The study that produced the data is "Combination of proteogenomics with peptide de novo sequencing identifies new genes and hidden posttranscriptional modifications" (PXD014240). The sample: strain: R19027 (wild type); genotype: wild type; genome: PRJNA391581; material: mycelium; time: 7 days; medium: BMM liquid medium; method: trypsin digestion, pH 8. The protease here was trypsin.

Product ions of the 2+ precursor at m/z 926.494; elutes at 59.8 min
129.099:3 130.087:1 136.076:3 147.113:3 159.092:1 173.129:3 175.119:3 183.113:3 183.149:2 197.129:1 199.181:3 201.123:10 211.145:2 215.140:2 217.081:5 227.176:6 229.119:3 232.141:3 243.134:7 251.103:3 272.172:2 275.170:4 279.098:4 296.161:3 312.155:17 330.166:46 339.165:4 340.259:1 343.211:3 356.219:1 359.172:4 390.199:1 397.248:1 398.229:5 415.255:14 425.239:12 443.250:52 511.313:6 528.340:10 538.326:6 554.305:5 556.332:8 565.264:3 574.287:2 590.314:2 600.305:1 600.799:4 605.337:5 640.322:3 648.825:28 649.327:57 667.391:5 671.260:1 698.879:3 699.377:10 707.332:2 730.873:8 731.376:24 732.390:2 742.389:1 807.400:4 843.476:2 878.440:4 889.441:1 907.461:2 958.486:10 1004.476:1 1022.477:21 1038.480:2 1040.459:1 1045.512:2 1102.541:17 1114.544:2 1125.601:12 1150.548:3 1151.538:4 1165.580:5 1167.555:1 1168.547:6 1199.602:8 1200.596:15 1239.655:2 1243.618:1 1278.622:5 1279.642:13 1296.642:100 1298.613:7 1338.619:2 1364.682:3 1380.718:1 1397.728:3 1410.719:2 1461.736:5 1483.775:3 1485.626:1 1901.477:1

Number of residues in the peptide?
The peptide has 19 residues.

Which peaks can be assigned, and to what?
y14: 1296.64
b4: 443.25
b3: 330.17
y14^2: 648.83
b3-H2O: 312.16
y12: 1102.54
a4: 415.26
b4-H2O: 425.24
y10: 958.49
a5: 528.34
b2: 201.12
b5: 556.33
y13: 1199.60
EL internal: 243.13
LI internal: 227.18
b5-H2O: 538.33
y14-H2O: 1278.62
SE internal: 217.08
y3: 275.17
PPGS internal: 339.17
a2: 173.13
PPGSPE internal: 565.26
LI-CO internal: 199.18
b2-H2O: 183.11
LD internal: 229.12
y1: 147.11
y11: 1045.51
EL-CO internal: 215.14
IP-CO internal: 183.15
y6: 590.31
y8: 732.39
IP internal: 211.15
y13^2: 600.31
ELI internal: 356.22
y1-NH3: 130.09
y4: 390.20

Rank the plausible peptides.
LSELIPPGSPEAASLDGAK, very high, 99%
Further peaks fit a co-eluting peptide: IGSQFAITEEENAQTVSGNKLTDETC(cam)ASDYVAPR [z=4] - y1 175.12, y2 272.17, y3 343.21, y5 605.34, y7 807.40, y8 878.44